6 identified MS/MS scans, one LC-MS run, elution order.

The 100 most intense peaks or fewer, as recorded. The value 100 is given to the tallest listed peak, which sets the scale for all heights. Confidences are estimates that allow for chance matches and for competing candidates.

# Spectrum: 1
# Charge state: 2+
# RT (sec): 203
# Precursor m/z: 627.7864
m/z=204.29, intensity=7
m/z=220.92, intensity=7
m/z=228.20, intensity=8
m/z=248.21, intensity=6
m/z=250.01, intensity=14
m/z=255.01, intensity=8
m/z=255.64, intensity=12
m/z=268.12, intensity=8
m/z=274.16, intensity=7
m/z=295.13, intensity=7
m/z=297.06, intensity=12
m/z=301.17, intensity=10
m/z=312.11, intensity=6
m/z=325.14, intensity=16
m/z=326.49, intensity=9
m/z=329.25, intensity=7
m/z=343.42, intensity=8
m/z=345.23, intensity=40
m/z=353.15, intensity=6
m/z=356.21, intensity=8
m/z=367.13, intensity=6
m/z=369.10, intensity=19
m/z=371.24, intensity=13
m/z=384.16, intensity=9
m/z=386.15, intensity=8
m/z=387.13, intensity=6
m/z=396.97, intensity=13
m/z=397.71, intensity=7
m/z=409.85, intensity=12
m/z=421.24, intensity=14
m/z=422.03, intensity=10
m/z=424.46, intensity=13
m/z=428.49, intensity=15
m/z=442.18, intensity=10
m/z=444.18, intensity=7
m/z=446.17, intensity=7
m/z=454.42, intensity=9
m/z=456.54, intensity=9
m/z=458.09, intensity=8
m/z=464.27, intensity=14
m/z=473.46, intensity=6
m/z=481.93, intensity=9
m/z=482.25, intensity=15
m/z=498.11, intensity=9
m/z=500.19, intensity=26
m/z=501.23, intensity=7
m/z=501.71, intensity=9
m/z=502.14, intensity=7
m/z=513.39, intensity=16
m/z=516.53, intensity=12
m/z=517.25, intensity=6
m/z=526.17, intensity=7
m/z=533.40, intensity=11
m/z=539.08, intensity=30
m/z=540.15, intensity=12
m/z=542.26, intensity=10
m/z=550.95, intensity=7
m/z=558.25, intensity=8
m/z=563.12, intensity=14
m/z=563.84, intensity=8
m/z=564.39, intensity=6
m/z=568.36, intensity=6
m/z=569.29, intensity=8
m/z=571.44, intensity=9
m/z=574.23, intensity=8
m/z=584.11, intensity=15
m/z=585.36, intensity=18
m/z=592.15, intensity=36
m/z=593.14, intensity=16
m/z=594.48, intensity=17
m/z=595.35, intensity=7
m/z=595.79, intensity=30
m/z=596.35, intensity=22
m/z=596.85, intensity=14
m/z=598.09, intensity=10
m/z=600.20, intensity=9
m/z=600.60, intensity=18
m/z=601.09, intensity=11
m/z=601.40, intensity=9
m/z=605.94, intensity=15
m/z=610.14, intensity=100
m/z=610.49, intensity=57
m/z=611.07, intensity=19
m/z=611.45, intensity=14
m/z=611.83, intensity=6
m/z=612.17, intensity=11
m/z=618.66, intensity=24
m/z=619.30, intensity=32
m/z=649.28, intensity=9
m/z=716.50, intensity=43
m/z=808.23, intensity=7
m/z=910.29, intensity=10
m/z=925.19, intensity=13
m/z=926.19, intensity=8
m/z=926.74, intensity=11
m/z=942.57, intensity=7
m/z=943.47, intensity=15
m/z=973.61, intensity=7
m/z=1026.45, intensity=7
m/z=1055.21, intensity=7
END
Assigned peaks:
y2: 248.21
b2: 295.13
y3: 345.23
y4: 473.46
b4: 539.08
b4 iso1: 540.15
b5: 596.35
p-H2O++: 618.66
y7: 716.50
b8: 910.29
y9-H2O: 942.57
Matches:
1) M(+15.99)M(+15.99)EDGSVKPTK [fairly high]
Elemental formula: C50H87N13O20S2
Bond coverage: 6 of 10
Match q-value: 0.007
Order not shown by the fragments: E3-D4, S6-V7, T10-K11

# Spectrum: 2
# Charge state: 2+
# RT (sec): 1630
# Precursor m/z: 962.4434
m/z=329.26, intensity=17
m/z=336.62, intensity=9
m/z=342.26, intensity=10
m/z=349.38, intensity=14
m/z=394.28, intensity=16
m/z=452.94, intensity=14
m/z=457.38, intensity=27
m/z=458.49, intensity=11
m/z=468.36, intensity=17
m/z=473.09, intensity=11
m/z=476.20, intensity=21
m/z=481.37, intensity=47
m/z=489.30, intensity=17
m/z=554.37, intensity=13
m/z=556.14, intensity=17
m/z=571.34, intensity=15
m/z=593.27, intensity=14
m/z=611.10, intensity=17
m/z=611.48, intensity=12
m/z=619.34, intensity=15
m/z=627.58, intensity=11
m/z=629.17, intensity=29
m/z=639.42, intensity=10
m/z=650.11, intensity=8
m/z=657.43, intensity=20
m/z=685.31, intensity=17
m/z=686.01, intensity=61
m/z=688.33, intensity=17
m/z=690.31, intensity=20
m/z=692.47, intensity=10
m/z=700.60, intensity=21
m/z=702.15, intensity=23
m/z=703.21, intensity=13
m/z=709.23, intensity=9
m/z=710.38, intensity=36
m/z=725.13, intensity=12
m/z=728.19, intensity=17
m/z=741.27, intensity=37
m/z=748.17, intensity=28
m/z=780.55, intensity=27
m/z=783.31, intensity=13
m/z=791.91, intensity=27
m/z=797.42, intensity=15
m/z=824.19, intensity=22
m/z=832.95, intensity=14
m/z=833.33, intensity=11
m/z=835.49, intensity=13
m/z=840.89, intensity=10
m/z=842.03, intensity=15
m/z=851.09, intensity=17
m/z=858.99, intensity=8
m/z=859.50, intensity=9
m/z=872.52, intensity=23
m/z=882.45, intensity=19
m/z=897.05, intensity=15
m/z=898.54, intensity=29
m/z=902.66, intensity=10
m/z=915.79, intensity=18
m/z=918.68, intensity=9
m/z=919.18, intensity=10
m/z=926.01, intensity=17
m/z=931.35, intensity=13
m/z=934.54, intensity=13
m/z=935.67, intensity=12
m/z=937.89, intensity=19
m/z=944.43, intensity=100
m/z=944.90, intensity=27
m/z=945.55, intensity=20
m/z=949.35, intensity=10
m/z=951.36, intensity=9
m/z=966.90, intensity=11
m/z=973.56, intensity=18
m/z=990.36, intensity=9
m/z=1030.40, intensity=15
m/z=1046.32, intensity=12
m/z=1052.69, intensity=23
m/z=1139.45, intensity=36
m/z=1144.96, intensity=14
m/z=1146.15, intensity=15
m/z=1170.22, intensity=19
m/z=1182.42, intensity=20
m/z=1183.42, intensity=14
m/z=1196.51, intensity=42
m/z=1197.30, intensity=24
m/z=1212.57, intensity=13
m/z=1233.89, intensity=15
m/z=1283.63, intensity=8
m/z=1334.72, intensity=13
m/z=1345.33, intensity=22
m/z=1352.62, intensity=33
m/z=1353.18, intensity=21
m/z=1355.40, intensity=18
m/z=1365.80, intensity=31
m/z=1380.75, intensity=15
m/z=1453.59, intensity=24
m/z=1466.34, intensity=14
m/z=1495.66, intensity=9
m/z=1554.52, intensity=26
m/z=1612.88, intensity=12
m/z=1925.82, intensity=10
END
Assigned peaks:
a5: 342.26
b7-H2O: 554.37
b8: 629.17
b9-H2O: 710.38
y8: 780.55
y19++: 842.03
b11: 872.52
b13: 1030.40
y12: 1139.45
y13: 1196.51
y15: 1352.62
y16: 1453.59
y17: 1554.52
Matches:
1) AVAAGTTGVGSSANSSDGGETK [fairly high]
Elemental formula: C75H126N24O35
Bond coverage: 10 of 21
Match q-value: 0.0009
Order not shown by the fragments: A1-A3, A4-G5, S12-A13, S15-K22

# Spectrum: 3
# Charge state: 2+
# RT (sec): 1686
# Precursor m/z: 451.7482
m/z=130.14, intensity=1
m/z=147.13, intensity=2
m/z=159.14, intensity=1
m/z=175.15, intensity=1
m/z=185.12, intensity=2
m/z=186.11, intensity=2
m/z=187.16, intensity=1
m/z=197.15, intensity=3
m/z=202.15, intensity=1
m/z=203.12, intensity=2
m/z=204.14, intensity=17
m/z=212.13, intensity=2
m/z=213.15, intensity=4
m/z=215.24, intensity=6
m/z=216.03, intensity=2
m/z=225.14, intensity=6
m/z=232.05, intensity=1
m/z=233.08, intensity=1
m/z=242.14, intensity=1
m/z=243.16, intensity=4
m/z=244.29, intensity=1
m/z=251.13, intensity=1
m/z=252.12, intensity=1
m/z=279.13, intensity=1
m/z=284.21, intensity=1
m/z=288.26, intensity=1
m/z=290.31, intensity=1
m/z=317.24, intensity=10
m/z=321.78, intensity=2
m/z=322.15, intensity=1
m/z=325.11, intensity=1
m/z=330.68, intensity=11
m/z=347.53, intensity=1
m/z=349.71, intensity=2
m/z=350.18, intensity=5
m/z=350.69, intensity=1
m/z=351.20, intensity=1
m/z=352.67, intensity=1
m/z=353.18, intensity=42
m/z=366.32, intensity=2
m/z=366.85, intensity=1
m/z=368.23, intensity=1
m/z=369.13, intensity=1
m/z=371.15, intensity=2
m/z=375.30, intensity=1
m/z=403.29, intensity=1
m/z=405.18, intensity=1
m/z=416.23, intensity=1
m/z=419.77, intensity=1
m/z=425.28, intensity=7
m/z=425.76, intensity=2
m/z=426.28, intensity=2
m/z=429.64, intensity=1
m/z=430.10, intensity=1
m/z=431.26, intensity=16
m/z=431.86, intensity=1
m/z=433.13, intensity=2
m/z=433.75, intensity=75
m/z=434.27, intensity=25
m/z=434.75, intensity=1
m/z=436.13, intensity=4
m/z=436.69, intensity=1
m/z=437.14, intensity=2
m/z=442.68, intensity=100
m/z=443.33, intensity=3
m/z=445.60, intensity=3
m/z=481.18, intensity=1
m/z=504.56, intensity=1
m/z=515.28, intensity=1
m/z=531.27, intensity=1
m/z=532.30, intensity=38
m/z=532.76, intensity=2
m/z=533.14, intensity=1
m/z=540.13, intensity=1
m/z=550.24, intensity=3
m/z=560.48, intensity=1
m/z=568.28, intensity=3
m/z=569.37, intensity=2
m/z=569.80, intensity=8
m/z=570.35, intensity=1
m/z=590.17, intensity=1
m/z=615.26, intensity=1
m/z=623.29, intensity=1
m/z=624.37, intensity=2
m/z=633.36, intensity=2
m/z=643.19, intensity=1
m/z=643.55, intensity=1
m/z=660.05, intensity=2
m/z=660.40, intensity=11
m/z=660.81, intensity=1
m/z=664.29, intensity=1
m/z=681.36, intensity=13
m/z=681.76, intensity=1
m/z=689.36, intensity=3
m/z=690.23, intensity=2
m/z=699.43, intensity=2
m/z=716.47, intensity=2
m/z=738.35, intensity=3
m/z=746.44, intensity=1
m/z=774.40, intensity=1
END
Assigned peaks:
y1: 147.13
y2: 204.14
a2: 215.24
b2-H2O: 225.14
b2: 243.16
y3: 317.24
y6++: 330.68
b3-H2O: 353.18
y4: 431.26
p-H2O++: 442.68
y5: 532.30
b5-H2O: 568.28
b5-H2O iso1: 569.37
y6: 660.40
b6-H2O: 681.36
b6: 699.43
b7-H2O: 738.35
Matches:
1) ELQTNLGK [high]
Elemental formula: C38H67N11O14
Bond coverage: 6 of 7
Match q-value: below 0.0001
Order not shown by the fragments: E1-L2

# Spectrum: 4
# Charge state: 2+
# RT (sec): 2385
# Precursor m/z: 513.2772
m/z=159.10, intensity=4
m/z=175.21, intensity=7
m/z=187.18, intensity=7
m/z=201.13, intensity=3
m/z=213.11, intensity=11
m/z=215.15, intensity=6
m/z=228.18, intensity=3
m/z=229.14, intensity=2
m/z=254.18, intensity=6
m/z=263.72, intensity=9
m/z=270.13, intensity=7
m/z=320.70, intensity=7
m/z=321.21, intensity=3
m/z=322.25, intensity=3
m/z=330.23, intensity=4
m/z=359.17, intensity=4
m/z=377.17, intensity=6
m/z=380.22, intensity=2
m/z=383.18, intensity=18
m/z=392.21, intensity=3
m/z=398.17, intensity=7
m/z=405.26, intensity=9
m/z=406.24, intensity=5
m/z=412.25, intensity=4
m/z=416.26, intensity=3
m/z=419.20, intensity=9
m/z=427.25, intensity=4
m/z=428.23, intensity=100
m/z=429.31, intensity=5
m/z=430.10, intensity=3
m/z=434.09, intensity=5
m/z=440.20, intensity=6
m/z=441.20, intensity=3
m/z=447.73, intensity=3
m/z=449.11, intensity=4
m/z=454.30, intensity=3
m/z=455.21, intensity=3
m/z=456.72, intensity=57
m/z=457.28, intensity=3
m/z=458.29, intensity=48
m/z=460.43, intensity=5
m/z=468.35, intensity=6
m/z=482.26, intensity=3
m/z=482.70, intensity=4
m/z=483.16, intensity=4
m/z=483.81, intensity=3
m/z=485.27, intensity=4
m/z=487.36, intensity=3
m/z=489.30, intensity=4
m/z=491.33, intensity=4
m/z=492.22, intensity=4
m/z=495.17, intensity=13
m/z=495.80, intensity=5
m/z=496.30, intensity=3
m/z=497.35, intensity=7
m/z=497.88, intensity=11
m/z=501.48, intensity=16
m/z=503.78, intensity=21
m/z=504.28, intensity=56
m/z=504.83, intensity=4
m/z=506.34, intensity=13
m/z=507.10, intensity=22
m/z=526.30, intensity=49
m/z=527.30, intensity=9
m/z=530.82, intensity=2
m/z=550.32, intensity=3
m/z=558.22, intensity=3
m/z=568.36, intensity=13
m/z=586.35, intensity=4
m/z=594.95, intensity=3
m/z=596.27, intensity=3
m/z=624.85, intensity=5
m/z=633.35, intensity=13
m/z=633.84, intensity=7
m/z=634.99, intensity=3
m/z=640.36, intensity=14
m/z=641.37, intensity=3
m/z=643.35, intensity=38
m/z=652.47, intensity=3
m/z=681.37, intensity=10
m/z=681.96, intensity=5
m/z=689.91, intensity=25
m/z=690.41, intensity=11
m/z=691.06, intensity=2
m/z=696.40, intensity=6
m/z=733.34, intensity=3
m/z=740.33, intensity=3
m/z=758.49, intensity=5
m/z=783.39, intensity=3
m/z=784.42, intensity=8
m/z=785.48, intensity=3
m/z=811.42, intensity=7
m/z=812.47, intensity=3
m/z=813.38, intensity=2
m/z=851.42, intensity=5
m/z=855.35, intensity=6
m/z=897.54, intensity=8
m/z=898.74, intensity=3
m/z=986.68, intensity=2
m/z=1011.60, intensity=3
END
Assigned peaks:
Imm-W: 159.10
y1: 175.21
b4: 383.18
y7-H2O++: 419.20
y7++: 428.23
y8++: 456.72
y3: 458.29
p-H2O++: 504.28
b6-H2O: 550.32
b6: 568.36
y4: 586.35
y5: 643.35
y6: 758.49
b8: 851.42
Matches:
1) LGPDGKPWR [high]
Elemental formula: C47H72N14O12
Bond coverage: 7 of 8
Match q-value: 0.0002
Order not shown by the fragments: P7-W8

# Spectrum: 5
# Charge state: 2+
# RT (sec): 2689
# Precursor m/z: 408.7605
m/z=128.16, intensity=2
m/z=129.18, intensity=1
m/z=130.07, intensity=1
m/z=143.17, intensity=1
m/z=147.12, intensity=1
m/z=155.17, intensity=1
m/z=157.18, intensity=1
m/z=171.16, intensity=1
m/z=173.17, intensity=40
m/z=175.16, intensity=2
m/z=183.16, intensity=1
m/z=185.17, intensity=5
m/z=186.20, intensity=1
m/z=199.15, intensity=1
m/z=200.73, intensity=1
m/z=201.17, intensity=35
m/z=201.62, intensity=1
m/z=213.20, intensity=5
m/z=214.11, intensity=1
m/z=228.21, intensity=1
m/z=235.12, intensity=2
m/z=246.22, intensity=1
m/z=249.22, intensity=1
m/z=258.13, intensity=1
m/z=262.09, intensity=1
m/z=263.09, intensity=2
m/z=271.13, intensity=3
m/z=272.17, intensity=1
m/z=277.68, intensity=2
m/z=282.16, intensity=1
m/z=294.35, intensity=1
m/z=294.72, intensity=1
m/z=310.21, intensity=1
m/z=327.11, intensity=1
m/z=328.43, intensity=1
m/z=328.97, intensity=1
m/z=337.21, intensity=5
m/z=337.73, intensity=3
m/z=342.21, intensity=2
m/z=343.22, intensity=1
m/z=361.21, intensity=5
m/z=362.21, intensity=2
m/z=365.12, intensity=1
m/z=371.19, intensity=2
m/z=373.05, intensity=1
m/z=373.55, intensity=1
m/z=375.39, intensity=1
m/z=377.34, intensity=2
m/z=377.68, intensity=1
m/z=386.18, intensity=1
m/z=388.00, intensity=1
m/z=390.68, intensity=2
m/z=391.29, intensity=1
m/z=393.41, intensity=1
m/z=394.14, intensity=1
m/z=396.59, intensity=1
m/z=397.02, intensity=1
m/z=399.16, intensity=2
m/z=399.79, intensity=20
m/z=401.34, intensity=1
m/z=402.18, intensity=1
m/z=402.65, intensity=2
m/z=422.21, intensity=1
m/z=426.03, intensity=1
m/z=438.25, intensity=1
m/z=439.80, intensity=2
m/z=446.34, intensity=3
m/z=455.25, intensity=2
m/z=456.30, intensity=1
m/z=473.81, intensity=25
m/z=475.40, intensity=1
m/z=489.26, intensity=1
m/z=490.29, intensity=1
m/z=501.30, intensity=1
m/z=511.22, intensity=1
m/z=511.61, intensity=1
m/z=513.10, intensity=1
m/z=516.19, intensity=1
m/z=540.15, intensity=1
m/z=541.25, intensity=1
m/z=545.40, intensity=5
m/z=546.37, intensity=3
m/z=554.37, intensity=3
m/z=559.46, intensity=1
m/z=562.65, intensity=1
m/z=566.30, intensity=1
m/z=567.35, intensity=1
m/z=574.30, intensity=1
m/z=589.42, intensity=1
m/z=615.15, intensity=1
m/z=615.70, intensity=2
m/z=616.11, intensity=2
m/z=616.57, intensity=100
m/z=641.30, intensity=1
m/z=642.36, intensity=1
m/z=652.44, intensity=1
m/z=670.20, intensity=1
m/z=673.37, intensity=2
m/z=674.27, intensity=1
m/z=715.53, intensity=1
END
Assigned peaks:
a2: 173.17
b2: 201.17
p-H2O++: 399.79
y4: 446.34
y6: 616.57
Matches:
1) TVGLTVVK [fairly high]
Elemental formula: C37H69N9O11
Bond coverage: 2 of 7
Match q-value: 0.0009
Order not shown by the fragments: T1-V2, G3-L4, T5-K8

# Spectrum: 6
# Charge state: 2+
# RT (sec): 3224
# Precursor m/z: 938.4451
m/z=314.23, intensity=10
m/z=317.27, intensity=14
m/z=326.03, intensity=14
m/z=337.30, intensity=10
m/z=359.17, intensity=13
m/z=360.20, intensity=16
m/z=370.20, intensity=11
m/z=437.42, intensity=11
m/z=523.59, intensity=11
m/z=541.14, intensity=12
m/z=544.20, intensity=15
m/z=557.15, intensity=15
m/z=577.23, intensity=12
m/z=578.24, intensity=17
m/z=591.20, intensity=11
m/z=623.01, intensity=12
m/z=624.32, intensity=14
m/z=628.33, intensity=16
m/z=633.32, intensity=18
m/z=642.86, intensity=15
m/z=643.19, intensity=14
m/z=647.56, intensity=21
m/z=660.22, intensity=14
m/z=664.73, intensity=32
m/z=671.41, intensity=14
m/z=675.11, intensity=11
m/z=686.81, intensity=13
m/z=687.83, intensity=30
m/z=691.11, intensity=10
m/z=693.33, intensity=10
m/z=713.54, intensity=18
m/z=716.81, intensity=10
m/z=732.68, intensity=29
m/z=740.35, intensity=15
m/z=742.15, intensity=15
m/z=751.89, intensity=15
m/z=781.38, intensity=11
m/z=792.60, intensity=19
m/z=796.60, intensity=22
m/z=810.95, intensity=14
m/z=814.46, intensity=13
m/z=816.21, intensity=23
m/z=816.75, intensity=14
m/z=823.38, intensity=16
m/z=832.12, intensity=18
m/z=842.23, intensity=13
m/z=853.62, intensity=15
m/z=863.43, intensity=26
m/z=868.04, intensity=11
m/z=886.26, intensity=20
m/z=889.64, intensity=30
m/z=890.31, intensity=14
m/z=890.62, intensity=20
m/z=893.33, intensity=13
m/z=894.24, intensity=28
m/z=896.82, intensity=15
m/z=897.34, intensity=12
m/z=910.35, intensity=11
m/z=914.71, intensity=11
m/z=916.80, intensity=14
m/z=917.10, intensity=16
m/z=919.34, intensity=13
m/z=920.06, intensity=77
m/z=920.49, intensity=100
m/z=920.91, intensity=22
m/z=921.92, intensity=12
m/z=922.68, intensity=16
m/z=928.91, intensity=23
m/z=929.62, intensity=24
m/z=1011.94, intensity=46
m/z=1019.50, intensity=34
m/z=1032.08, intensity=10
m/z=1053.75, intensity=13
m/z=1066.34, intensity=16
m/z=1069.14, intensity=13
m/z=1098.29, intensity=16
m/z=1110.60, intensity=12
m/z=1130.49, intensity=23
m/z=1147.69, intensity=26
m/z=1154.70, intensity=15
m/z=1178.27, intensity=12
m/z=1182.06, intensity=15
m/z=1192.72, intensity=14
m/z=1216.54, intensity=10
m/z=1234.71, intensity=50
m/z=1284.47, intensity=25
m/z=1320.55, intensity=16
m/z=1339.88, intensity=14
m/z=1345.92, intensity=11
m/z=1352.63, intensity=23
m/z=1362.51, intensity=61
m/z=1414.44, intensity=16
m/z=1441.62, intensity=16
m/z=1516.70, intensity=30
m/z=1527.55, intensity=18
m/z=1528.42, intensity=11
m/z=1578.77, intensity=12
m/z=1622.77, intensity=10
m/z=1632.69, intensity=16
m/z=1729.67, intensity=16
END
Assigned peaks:
b3: 314.23
y4: 360.20
b6-H2O: 624.32
y8: 732.68
p-H2O++: 929.62
y11: 1019.50
y12: 1147.69
y13: 1234.71
y14: 1362.51
b15: 1516.70
Matches:
1) LAESLQSQESADDAAAAAK [high]
Elemental formula: C76H126N22O33
Bond coverage: 7 of 18
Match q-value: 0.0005
Order not shown by the fragments: L1-E3, S4-L5, E9-A11, D12-A15, A16-K19

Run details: The sample material stems from Prymnesium parvum. Conditions of this sample: strain: 12B1; material: lyophilized cell pellet; extract: tryptic peptides (urea/SDS lysate). Proteins were proteolysed with trypsin. The instrument in this experiment was Orbitrap Fusion; ions were fragmented by CID. Fragment masses are of low resolution, good to about 0.5 m/z.